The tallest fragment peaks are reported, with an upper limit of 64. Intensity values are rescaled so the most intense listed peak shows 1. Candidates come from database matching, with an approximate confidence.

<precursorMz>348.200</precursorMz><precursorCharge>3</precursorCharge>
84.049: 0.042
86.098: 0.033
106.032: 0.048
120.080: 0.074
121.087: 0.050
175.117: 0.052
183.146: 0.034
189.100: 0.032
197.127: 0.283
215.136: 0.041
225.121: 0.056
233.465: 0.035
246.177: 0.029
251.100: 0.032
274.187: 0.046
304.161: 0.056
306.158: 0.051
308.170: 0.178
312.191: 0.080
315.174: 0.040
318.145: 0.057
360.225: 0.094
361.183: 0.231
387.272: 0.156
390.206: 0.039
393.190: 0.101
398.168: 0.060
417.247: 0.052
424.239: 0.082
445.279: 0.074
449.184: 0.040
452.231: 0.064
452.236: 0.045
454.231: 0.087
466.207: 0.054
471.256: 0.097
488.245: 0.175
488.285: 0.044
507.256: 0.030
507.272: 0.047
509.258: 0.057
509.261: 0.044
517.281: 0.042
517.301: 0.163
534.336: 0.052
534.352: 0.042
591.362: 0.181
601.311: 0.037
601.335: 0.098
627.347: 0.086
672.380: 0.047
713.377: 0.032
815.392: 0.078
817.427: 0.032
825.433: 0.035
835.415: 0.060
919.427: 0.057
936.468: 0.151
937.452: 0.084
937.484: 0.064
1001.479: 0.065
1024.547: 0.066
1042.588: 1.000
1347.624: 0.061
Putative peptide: (cam)-RTHGFLVR
How sure: 30%
Alternatives: RTH(cam)GFLVR (5%)
Same sequence; the site is what is uncertain.
Precursor neutral mass: 1041.578 Da
Fragment annotation (best match):
84.049: 0.042 <?>
86.098: 0.033 <imm L/I>
106.032: 0.048 <?>
120.080: 0.074 <imm F>
121.087: 0.050 <?>
175.117: 0.052 <y1>
183.146: 0.034 <?>
189.100: 0.032 <?>
197.127: 0.283 <?>
215.136: 0.041 <?>
225.121: 0.056 <?>
233.465: 0.035 <?>
246.177: 0.029 <?>
251.100: 0.032 <?>
274.187: 0.046 <y2>
304.161: 0.056 <?>
306.158: 0.051 <?>
308.170: 0.178 <?>
312.191: 0.080 <?>
315.174: 0.040 <b2>
318.145: 0.057 <?>
360.225: 0.094 <?>
361.183: 0.231 <?>
387.272: 0.156 <y3>
390.206: 0.039 <?>
393.190: 0.101 <?>
398.168: 0.060 <?>
417.247: 0.052 <?>
424.239: 0.082 <a3>
445.279: 0.074 <?>
449.184: 0.040 <?>
452.231: 0.064 <?>
452.236: 0.045 <b3>
454.231: 0.087 <?>
466.207: 0.054 <?>
471.256: 0.097 <?>
488.245: 0.175 <?>
488.285: 0.044 <?>
507.256: 0.030 <?>
507.272: 0.047 <?>
509.258: 0.057 <b4>
509.261: 0.044 <?>
517.281: 0.042 <?>
517.301: 0.163 <?>
534.336: 0.052 <y4>
534.352: 0.042 <?>
591.362: 0.181 <y5>
601.311: 0.037 <?>
601.335: 0.098 <?>
627.347: 0.086 <?>
672.380: 0.047 <?>
713.377: 0.032 <?>
815.392: 0.078 <?>
817.427: 0.032 <?>
825.433: 0.035 <?>
835.415: 0.060 <?>
919.427: 0.057 <?>
936.468: 0.151 <?>
937.452: 0.084 <?>
937.484: 0.064 <?>
1001.479: 0.065 <?>
1024.547: 0.066 <?>
1042.588: 1.000 <p>
1347.624: 0.061 <?>

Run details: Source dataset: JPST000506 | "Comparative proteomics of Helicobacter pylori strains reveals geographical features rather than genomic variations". Recorded for this sample: organism: Helicobacter pylori. Protein digestion was performed with trypsin.